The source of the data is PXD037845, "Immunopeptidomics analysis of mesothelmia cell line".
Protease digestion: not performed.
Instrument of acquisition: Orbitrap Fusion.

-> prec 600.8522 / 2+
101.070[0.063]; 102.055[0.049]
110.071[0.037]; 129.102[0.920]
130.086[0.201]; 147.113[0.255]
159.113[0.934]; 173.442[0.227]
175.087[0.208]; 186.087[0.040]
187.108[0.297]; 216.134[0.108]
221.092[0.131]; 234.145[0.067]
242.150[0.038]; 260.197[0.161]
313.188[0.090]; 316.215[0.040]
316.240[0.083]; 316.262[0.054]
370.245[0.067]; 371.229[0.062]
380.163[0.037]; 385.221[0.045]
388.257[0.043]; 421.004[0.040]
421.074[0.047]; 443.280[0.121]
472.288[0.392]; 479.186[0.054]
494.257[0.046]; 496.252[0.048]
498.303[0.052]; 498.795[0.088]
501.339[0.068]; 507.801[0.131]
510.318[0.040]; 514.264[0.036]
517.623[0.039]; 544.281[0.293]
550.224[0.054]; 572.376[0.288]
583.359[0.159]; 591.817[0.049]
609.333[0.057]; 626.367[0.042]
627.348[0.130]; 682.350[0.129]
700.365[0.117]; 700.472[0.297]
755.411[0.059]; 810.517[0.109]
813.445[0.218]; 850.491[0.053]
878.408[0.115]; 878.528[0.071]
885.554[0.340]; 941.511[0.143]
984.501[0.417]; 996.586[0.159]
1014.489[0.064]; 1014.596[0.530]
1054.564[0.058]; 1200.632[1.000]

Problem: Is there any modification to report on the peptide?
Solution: No, there is none to report.

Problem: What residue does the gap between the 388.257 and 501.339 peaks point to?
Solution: It works out to 113.082, which fits leucine or isoleucine (L/I) (residue mass 113.084).

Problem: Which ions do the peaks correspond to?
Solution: immonium Q 101.070, immonium E 102.055, y1-H2O 129.102, y1-NH3 130.086, y1 147.113, a2 159.113, int(GQ) 186.087, b2 187.108, int(IQ) 242.150, y2 260.197, int(AIQ) 313.188, y3-H2O 370.245, y3-NH3 371.229, int(GQKA) 385.221, y3 388.257, y8²⁺ 443.280, y9-H2O²⁺ 498.795, y4 501.339, y9²⁺ 507.801, y5 572.376, b7-H2O 682.350, b7 700.365, y6 700.472, b8 813.445, y8 885.554, b9 941.511, y9-H2O 996.586, y9 1014.596

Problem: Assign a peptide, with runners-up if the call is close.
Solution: SVEGQKAIQIK - 99%

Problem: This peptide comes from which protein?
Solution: Structural maintenance of chromosomes flexible hinge domain-containing protein 1 (SMCHD1, A6NHR9), residues 1043 to 1053.